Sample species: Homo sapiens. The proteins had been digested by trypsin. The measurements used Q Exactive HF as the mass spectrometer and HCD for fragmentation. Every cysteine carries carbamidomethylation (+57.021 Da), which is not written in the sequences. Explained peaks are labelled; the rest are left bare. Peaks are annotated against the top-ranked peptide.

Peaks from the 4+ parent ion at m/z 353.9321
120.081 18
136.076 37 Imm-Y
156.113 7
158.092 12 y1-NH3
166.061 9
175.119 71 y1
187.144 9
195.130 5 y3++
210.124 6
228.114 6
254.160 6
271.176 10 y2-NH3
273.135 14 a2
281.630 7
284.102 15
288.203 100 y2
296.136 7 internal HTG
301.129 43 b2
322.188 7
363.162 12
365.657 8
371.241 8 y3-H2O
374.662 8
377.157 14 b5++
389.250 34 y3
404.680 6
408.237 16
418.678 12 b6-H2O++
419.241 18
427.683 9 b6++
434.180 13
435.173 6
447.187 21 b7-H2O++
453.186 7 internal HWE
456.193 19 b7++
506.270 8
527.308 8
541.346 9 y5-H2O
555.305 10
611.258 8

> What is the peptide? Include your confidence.
YHWEHTGLTLR 99%

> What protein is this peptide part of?
Apolipoprotein B-100 (APOB, P04114), residues 4088 to 4098.